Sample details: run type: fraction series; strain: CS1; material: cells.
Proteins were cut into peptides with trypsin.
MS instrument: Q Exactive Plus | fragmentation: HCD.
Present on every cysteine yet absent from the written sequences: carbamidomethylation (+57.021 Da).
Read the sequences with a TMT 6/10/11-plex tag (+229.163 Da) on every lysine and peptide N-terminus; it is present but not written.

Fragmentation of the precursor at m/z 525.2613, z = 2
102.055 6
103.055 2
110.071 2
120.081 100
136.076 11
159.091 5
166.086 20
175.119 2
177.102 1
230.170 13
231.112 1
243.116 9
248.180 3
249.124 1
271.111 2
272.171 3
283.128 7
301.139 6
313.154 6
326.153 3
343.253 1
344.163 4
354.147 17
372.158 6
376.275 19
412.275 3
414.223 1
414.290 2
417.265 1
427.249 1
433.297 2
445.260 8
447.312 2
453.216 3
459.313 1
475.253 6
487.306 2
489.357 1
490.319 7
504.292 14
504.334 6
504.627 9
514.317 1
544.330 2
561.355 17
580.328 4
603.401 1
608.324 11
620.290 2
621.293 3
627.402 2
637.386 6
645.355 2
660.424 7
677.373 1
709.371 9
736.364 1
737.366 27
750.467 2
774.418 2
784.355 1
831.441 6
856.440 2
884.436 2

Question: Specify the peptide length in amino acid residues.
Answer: 7 residues.

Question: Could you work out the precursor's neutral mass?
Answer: It is 1048.508 Da, since (m/z − 1.00728) × 2 gives that value.

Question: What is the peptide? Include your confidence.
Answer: GGTYEFF 0.85

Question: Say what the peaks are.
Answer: 102.055: Imm-E | 120.081: Imm-F | 136.076: Imm-Y | 166.086: y1 | 230.170: intact tag | 313.154: y2 | 417.265: a3 | 427.249: b3-18 | 445.260: b3 | 580.328: a4 | 608.324: b4 | 709.371: a5 | 737.366: b5 | 856.440: a6 | 884.436: b6

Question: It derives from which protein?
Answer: Outer membrane protein assembly factor BamA (bamA, A0A6P1ZCM2), residues 804 to 810.